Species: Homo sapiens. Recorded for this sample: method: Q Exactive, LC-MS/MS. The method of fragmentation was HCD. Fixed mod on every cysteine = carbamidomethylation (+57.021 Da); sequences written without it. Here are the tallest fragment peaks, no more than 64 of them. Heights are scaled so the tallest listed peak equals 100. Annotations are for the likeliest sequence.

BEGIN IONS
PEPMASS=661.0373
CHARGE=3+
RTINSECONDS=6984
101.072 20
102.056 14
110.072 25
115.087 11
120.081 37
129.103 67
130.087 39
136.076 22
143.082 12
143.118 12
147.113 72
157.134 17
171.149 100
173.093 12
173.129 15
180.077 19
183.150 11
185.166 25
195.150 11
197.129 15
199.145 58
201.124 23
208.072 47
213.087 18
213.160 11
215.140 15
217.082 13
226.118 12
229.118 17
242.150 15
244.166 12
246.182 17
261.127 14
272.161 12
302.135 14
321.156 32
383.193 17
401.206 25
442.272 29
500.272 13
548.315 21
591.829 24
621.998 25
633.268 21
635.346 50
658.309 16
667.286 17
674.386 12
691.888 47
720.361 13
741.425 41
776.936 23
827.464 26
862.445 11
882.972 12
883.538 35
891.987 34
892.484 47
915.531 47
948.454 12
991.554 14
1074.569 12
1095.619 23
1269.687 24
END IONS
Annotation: y1 +K 147.113, y2 +V 246.182, y3++ +V 173.129, y8 883.538, y8++ 442.272, y10 +PD 1095.619, y10++ 548.315, y11++ +S 591.829, y12 +S 1269.687, y12++ 635.346, y13++ +I 691.888, y14++ +V 741.425, y15++ +A 776.936, y16++ +T 827.464, y17++ +E 891.987, b2 +VV 199.145, b5 +ETA 500.272, y1-H2O 129.103, y1-NH3 130.087, a2 171.149, int(TA) 173.093, int(VI-CO) 185.166, int(PV) 197.129, int(IS) 201.124, int(PD) 213.087, int(VI) 213.160, int(VE) 229.118, int(TAV) 272.161, int(ETA) 302.135, int(VETA) 401.206, imm. E 102.056, y17++ 13C 892.484
Peptide candidates: {"VVETAVISSPDPVRGEVVK": "firm"}
Chemical formula: C87H149N23O29 | Share of listed intensity explained: 63% | Bonds covered: 12 of 18 | Order not shown by the fragments: P10-D11, P12-E16